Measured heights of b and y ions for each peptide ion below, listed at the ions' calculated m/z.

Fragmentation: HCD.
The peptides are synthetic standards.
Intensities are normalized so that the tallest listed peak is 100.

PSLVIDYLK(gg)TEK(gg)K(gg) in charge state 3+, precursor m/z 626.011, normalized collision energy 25
Mz 185.092 Int 5 b2
Mz 261.156 Int 9 y1
Mz 298.176 Int 4 b3
Mz 397.245 Int 7 b4
Mz 488.265 Int 8 y5^2
Mz 503.294 Int 6 y2
Mz 510.329 Int 4 b5
Mz 544.807 Int 3 y6^2
Mz 572.324 Int 1 b9^2
Mz 625.356 Int 14 b6
Mz 626.338 Int 100 y7^2
Mz 632.336 Int 4 y3
Mz 683.852 Int 4 y8^2
Mz 733.384 Int 18 y4
Mz 740.394 Int 7 y9^2
Mz 788.419 Int 7 b7
Mz 789.928 Int 6 y10^2
Mz 808.438 Int 4 b12^2
Mz 846.470 Int 9 y11^2
Mz 889.986 Int 8 y12^2
Mz 901.503 Int 4 b8
Mz 975.522 Int 8 y5
Mz 1088.606 Int 1 y6
Mz 1366.696 Int 1 y8

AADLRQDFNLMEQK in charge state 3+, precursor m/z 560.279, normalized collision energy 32
Mz 143.081 Int 46 b2
Mz 147.113 Int 29 y1
Mz 258.108 Int 29 b3
Mz 275.171 Int 42 y2
Mz 404.214 Int 26 y3
Mz 516.249 Int 5 b9^2
Mz 535.254 Int 68 y4
Mz 648.339 Int 36 y5
Mz 654.822 Int 12 y10^2
Mz 711.364 Int 66 y11^2
Mz 762.381 Int 34 y6
Mz 768.877 Int 100 y12^2
Mz 770.379 Int 57 b7
Mz 804.396 Int 42 y13^2
Mz 909.450 Int 12 y7
Mz 917.448 Int 24 b8
Mz 1031.490 Int 33 b9

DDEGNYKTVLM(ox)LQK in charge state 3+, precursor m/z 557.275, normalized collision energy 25
Mz 147.113 Int 8 y1
Mz 231.061 Int 61 b2
Mz 275.171 Int 3 y2
Mz 324.691 Int 8 y5^2
Mz 360.104 Int 11 b3
Mz 374.225 Int 2 y6^2
Mz 388.255 Int 7 y3
Mz 411.667 Int 1 b7^2
Mz 417.125 Int 2 b4
Mz 424.749 Int 2 y7^2
Mz 462.191 Int 2 b8^2
Mz 488.797 Int 7 y8^2
Mz 531.168 Int 2 b5
Mz 535.291 Int 15 y4
Mz 570.328 Int 11 y9^2
Mz 627.350 Int 11 y10^2
Mz 641.785 Int 1 b11^2
Mz 648.375 Int 41 y5
Mz 655.860 Int 98 y11^2
Mz 694.231 Int 3 b6
Mz 720.382 Int 100 y12^2
Mz 747.443 Int 7 y6
Mz 777.895 Int 11 y13^2
Mz 822.326 Int 1 b7
Mz 848.491 Int 13 y7
Mz 923.374 Int 6 b8
Mz 976.586 Int 2 y8
Mz 1022.443 Int 2 b9

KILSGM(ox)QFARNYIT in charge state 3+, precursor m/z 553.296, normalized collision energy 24
Mz 120.066 Int 66 y1
Mz 233.150 Int 10 y2
Mz 323.683 Int 3 b6^2
Mz 355.270 Int 3 b3
Mz 387.713 Int 5 b7^2
Mz 461.247 Int 8 b8^2
Mz 499.324 Int 3 b5
Mz 574.816 Int 5 b10^2
Mz 631.837 Int 34 b11^2
Mz 646.359 Int 3 b6
Mz 713.369 Int 100 b12^2
Mz 737.394 Int 7 y6
Mz 769.911 Int 67 b13^2
Mz 774.418 Int 5 b7
Mz 884.462 Int 2 y7

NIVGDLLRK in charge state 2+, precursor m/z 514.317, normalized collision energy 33
Mz 147.113 Int 2 y1
Mz 228.134 Int 36 b2
Mz 303.214 Int 2 y2
Mz 327.203 Int 7 b3
Mz 351.219 Int 3 y6^2
Mz 400.753 Int 14 y7^2
Mz 416.298 Int 2 y3
Mz 457.295 Int 3 y8^2
Mz 529.382 Int 14 y4
Mz 644.409 Int 6 y5
Mz 701.430 Int 64 y6
Mz 800.499 Int 100 y7
Mz 913.583 Int 1 y8

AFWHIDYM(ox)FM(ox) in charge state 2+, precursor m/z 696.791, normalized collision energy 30
Mz 166.053 Int 96 y1
Mz 219.113 Int 6 b2
Mz 313.122 Int 100 y2
Mz 405.192 Int 3 b3
Mz 460.157 Int 9 y3
Mz 540.734 Int 6 b8^2
Mz 542.251 Int 23 b4
Mz 655.335 Int 20 b5
Mz 770.362 Int 28 b6
Mz 933.425 Int 36 b7
Mz 1080.461 Int 44 b8
Mz 1227.529 Int 11 b9

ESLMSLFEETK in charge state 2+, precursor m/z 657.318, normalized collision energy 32
Mz 147.113 Int 5 y1
Mz 217.082 Int 16 b2
Mz 248.160 Int 20 y2
Mz 330.166 Int 15 b3
Mz 377.203 Int 12 y3
Mz 461.206 Int 1 b4
Mz 492.739 Int 1 y8^2
Mz 506.246 Int 18 y4
Mz 653.314 Int 46 y5
Mz 766.398 Int 29 y6
Mz 853.430 Int 100 y7
Mz 984.471 Int 48 y8
Mz 1097.555 Int 12 y9
Mz 1184.587 Int 3 y10